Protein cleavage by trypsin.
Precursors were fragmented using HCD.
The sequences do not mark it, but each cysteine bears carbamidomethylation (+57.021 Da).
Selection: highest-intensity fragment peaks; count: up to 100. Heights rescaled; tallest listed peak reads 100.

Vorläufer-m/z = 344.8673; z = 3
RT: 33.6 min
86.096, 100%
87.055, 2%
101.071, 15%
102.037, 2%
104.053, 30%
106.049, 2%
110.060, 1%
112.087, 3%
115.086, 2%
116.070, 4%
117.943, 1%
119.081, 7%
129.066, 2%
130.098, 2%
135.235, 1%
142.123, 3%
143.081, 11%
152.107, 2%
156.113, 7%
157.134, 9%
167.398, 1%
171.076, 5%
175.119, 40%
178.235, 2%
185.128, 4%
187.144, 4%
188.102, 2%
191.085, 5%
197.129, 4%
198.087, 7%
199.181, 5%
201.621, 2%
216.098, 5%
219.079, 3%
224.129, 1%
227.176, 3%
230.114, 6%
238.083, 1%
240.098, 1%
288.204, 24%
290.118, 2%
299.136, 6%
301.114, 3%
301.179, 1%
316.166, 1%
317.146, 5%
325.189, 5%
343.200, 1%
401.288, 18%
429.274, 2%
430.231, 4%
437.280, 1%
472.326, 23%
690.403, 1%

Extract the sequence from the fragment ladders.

Given a precursor m/z of 344.8673 and a charge of 3+, the neutral mass equals 1031.580 Da.

y ions read from the C-terminal end; the starting point is water plus a proton (19.018):
y1 175.119: +156.101 = R
y2 288.204: +113.085 = L/I
y3 401.288: +113.084 = L/I
y4 472.326: +71.038 = A
y6 690.403: +218.077 = maybe A + M(+15.99), or M + S; order not shown
Delta mass, final y ion to intact peptide (MH+): 342.18 = maybe R + W; order not shown

b ions: N-terminus first, starting mass one proton (1.007):
b 343.200: +342.193 = maybe R + W; order not shown
b 430.231: +87.031 = S

Between the cleavages of b 430.231 and y 472.326, by the precursor mass: 131.04 = M

Combined: (342.193 Da)SMALLR. These steps give only the mass of each gap. Mass does not tell L from I, so L stands for either.

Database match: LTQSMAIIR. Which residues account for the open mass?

LTQ weighs 342.190, for the gap of 342.193.
Peptide mass: 1031.580 Da (calculated).

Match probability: 0.99
Labelled peaks: y1 175.12, y2 288.20, y3 401.29, y4 472.33, y6 690.40, b3 343.20, b4 430.23, b2-H2O 197.13, b3-H2O 325.19, a2 187.14, internal AI-CO 157.13, internal AI 185.13, internal QS-CO 188.10, internal SM-CO 191.09, internal QS-H2O 198.09, internal II-CO 199.18, internal QS 216.10, internal SM 219.08, internal II 227.18, internal TQ 230.11, internal SMA 290.12, internal TQS-H2O 299.14, internal TQS 317.15, imm. L/I 86.10, imm. Q 101.07, imm. M 104.05, imm. R-NH3 112.09